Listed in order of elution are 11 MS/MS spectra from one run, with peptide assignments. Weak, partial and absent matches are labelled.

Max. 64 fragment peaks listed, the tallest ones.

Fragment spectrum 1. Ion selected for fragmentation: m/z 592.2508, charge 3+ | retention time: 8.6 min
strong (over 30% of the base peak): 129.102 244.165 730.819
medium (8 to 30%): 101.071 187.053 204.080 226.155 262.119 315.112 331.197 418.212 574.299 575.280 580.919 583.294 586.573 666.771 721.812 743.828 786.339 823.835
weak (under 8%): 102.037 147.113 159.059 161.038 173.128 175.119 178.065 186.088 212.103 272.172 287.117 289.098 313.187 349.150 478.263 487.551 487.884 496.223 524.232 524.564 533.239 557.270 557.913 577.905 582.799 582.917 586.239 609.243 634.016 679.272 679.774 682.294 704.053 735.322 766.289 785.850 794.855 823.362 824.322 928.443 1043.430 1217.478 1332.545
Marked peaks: none made
Candidate: no peptide assigned

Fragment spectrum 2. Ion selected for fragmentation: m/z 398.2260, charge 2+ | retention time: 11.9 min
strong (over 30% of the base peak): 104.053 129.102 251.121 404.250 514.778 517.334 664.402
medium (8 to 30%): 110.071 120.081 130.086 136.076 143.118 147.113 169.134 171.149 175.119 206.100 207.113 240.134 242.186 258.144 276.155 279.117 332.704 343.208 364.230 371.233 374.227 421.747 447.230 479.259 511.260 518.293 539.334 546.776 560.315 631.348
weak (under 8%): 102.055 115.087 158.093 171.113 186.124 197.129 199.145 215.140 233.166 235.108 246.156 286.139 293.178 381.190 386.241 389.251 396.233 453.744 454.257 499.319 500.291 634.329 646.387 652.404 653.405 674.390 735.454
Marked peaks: none made
Candidate: not identified

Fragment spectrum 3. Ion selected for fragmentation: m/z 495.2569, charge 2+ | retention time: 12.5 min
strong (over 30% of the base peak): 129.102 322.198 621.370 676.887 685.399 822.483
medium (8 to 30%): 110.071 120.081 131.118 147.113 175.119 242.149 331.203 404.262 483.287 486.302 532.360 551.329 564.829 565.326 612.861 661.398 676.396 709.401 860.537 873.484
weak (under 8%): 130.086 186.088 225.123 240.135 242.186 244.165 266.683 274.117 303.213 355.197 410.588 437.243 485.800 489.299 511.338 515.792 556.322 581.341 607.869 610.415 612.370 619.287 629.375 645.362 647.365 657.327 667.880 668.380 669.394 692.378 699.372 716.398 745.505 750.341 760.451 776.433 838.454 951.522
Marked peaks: none made
Candidate: unassigned
Part of the spectrum fits: IQLRVPDEKTKR (3+, m/z 494.96): 175.119 y1; 242.149 b2; 303.213 y2; 404.262 y3; 511.338 b4; 532.360 y4; 661.398 y5; 822.483 b7; 873.484 y7; 951.522 b8

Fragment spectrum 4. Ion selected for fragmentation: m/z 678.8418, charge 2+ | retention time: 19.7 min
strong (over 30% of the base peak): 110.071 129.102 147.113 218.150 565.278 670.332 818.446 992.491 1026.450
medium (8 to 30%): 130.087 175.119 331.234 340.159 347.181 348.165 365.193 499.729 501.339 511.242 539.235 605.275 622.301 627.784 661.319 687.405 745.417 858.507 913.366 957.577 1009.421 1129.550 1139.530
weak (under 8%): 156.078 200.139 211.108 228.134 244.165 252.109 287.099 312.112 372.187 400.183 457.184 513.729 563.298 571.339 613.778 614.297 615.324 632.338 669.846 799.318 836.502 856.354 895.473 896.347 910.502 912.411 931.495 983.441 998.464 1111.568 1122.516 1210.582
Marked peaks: none made
Candidate: unassigned

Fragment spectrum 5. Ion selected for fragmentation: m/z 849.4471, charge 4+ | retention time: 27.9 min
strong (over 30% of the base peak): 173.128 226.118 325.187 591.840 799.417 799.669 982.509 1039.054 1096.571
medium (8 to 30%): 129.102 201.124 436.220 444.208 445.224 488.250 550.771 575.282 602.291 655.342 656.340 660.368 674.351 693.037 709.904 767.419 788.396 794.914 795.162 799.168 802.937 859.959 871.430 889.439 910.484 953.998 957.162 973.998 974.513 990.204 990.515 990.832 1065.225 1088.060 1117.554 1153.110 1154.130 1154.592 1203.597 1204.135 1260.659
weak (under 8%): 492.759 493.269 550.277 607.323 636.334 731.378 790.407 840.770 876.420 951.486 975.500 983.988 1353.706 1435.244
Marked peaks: none made
Candidate: unknown

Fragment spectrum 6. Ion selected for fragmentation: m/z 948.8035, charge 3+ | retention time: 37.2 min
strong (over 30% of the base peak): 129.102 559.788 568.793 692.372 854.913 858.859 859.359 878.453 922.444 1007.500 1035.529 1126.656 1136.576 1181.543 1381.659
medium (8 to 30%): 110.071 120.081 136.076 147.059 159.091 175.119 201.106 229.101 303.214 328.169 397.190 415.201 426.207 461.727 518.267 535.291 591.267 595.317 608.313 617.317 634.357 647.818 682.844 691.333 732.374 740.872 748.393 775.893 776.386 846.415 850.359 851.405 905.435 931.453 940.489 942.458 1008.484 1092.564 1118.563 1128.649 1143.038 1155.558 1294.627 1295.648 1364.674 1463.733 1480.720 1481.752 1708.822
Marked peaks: none made
Candidate: unknown

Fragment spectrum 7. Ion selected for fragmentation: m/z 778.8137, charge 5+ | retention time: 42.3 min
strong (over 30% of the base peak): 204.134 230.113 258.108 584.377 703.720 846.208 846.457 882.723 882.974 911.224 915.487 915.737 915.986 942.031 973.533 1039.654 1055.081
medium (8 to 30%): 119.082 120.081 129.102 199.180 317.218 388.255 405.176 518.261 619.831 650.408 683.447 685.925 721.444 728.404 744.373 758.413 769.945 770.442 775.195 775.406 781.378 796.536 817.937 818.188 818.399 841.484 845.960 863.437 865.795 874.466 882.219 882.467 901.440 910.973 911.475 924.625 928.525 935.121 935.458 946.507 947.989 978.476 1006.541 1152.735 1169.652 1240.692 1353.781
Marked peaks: none made
Candidate: unidentified
Part of the spectrum fits: DAAFLDKLVPVALGK (2+, m/z 778.96): 204.134 y2; 258.108 b3; 317.218 y3; 388.255 y4; 405.176 b4; 518.261 b5; 584.377 y6; 683.447 y7; 874.466 b8; 924.625 y9; 973.533 b9; 1039.654 y10; 1152.735 y11; 1169.652 b11; 1240.692 b12; 1353.781 b13

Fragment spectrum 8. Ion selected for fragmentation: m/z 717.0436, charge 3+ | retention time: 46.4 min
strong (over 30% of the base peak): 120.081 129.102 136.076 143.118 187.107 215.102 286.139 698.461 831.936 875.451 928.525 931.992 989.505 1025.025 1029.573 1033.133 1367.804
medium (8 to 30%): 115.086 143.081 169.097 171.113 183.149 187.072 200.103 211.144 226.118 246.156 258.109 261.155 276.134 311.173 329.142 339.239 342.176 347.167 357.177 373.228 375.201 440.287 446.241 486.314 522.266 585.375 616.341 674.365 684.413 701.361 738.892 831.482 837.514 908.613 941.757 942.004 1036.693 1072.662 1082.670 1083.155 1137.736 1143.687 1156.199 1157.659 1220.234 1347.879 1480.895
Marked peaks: none made
Candidate: no confident match
Part of the spectrum fits: VDAAAGAFVPFKLVLPLKTPIPVNFNK (4+, m/z 717.42): 215.102 b2; 261.155 y2; 286.139 b3; 357.177 b4; 522.266 y4; 928.525 y8; 1029.573 y9; 1367.804 y12; 1480.895 y13

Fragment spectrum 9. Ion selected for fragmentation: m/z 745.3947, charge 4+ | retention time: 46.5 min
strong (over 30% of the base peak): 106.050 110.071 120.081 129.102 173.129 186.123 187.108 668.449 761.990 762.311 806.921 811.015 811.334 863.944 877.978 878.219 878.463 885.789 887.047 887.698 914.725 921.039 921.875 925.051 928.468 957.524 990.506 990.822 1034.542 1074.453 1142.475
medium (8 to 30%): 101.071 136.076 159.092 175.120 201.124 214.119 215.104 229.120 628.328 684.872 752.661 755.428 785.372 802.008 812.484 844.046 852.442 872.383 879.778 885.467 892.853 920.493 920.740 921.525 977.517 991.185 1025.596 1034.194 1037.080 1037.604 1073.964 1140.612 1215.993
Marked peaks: none made
Candidate: no confident match

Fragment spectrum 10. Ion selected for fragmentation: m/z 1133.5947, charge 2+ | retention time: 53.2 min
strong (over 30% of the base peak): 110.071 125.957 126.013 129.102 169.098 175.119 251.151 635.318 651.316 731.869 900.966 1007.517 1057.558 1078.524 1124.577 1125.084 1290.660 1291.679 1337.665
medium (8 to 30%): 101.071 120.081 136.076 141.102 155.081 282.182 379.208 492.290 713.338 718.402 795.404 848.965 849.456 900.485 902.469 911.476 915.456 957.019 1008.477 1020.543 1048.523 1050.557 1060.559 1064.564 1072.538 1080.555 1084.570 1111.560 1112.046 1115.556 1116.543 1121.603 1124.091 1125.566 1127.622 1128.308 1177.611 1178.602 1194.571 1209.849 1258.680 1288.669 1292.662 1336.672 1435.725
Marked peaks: none made
Candidate: not identified

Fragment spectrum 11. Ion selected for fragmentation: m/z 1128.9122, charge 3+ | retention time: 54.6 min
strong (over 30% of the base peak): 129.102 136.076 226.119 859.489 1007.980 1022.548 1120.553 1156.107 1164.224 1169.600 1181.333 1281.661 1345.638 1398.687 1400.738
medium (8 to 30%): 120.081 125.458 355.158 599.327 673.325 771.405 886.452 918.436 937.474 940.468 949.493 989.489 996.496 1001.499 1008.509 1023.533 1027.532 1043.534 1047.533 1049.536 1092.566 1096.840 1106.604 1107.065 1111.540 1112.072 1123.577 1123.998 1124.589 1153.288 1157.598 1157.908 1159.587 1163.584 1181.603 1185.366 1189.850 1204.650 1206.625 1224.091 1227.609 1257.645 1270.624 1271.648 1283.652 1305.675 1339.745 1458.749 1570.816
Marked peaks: none made
Candidate: not identified

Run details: Derived from Akkermansia muciniphila ATCC BAA-835. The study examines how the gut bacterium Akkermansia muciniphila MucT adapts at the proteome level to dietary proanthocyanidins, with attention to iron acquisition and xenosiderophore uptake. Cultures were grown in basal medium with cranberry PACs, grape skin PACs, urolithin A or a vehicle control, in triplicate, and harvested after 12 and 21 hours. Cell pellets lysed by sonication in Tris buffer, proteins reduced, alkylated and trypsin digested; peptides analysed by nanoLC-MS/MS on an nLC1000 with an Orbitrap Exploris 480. Protein cleavage by trypsin. Acquisition: HCD on Orbitrap Exploris 480.